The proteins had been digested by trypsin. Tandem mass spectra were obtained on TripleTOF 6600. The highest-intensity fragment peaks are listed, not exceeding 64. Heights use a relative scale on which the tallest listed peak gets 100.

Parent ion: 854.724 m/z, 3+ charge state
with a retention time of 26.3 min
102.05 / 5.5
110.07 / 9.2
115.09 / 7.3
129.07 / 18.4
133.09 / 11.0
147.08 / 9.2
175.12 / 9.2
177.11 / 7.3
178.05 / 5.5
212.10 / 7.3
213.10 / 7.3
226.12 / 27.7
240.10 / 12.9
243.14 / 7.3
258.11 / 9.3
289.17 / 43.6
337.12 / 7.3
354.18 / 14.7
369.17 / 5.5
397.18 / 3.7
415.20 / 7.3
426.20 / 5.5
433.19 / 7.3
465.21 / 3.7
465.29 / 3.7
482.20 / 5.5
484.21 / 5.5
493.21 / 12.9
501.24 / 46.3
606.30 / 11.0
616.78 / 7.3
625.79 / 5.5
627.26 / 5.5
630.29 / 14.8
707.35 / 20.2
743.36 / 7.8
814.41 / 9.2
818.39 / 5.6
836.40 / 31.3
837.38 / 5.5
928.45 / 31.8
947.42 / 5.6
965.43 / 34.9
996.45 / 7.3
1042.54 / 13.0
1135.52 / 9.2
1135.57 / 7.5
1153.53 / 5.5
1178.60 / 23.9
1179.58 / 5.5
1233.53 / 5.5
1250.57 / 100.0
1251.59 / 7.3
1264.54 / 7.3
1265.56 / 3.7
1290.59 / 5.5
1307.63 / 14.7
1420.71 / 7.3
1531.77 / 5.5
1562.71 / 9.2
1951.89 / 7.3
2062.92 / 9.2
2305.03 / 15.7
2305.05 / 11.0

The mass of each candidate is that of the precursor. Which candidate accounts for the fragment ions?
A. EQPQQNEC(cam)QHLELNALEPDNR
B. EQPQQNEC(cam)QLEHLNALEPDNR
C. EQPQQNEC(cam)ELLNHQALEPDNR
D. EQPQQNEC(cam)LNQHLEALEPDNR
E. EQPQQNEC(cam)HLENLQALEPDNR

B. b and y ions matched in the spectrum: 11 for A, 13 for B, 9 for C, 9 for D and 10 for E.

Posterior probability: 99%
Annotation:
- 175.12: y1
- 289.17: y2
- 501.24: y4
- 630.29: y5
- 743.36: y6
- 814.41: y7
- 928.45: y8
- 1178.60: y10
- 1307.63: y11
- 1420.71: y12
- 1951.89: y16
- 2305.05: y19
- 258.11: b2
- 484.21: y4-NH3
- 1290.59: y11-NH3
- 1531.77: y13-NH3
- 2062.92: y17-NH3
- 240.10: b2-H2O
- 465.21: b4-H2O
- 102.05: a1
- 354.18: int. QPQ
- 110.07: H immonium